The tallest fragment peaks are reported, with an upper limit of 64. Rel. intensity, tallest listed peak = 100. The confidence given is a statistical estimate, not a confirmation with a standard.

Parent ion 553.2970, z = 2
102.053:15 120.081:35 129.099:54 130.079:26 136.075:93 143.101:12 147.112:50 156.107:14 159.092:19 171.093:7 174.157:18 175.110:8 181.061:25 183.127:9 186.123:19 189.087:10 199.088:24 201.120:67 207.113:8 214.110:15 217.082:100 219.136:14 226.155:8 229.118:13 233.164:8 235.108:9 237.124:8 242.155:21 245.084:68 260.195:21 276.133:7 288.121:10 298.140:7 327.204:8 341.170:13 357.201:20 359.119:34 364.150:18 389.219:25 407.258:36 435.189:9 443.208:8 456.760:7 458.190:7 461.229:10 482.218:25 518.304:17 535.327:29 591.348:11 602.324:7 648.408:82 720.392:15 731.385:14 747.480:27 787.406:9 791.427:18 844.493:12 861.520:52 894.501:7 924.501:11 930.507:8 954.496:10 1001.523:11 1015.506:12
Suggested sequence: DENVLQFIK
Confidence in the match: 99%
Error: -1.9 ppm
Share of listed intensity explained: 38%
Bond coverage: 7 of 8
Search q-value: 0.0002
Ions assigned:
m/z 217.082: a2+
m/z 648.408: y5+
m/z 861.520: y7+
m/z 147.112: y1+
m/z 407.258: y3+
m/z 120.081: imm(F)
m/z 359.119: b3+
m/z 535.327: y4+
m/z 747.480: y6+
m/z 389.219: LQF internal
m/z 260.195: y2+
m/z 518.304: y4-NH3+
m/z 844.493: y7-NH3+
m/z 327.204: NVL internal
m/z 458.190: b4+

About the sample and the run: Peptides were generated by digestion with trypsin.